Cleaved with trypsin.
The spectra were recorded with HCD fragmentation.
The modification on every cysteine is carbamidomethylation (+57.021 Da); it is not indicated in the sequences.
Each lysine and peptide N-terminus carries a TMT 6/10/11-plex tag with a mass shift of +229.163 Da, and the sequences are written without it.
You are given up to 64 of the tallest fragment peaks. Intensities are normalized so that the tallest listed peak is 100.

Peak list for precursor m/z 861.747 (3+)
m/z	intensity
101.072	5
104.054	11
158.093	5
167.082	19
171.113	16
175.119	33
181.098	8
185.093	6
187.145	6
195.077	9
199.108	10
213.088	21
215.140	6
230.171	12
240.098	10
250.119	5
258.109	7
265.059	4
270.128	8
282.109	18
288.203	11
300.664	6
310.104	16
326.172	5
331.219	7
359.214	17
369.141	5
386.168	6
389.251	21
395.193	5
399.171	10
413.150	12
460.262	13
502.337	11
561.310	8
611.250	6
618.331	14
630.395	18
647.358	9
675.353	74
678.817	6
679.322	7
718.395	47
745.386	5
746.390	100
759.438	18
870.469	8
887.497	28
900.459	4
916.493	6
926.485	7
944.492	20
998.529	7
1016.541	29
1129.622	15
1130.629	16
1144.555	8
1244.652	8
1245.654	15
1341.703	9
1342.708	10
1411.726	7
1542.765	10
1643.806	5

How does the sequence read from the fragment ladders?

The 3+ precursor ion, m/z 861.747, has neutral mass 2582.219 Da.

The y ladder begins at 19.018 (water plus a proton) and is read from the C-terminus:
y1 175.119: +156.101 = R
y2 288.203: +113.084 = L/I
y3 389.251: +101.048 = T
y4 502.337: +113.086 = L/I
y5 630.395: +128.058 = Q
y6 759.438: +129.043 = E
y7 887.497: +128.059 = Q
y8 1016.541: +129.044 = E
y9 1129.622: +113.081 = L/I
y10 1244.652: +115.030 = D
y11 1341.703: +97.051 = P
MH+ exceeds the last y ion by 1241.52, corresponding to unidentified residues

Reading the b ions from the N-terminus, with a proton (1.007) as the start:
b1 359.214: +358.207 = E with the terminal +229.16
b2 460.262: +101.048 = T
b3 561.310: +101.048 = T
b4 618.331: +57.021 = G
b5 675.353: +57.022 = G
b6 746.390: +71.037 = A
b8 944.492: +198.102 = a mass that would fit P + T

Given the precursor mass, the b ion at 944.492 and the y ion at 1341.703 break bonds that are 298.04 apart: unidentified residues

Sequence with mass gaps: ETTGGA[gap 198.102][gap 298.04]PDLEQEQLTLR. I and L are not distinguished.

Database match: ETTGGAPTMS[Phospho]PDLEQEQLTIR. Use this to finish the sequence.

198.102: PT, 198.100 by calculation
298.04: MS[Phospho], 298.039 by calculation
Its calculated mass is 2582.214 Da, and the precursor gives 2582.219.

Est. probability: 0.98
Annotation: b6 746.390, b5 675.353, a6 718.395, y1 175.119, y8 1016.541, y7 887.497, y3 389.251, internal-PD 213.088, b8 944.492, y5 630.395, y6 759.438, b1 359.214, internal-PT-28 171.113, y9 M+1 1130.629, y9 1129.622, b4 618.331, b2 460.262, cleaved tag 230.171, y4 502.337, y2 288.203, imm(M) 104.054, internal-EQ-18 240.098, internal-PT 199.108, y11 M+1 1342.708, y11 1341.703, a5 647.358, y10 1244.652, y7-17 870.469, b10-98 1144.555, internal-PT-18 181.098, b3 561.310, internal-EQ 258.109, b8-18 926.485, a1 331.219, y8-18 998.529, internal-QEQ 386.168, internal-PD-28 185.093, internal-LT 215.140, internal-LT-28 187.145, a8 916.493, imm(Q) 101.072, internal-PDL 326.172, y1-17 158.093, internal-S[Phospho]P 265.059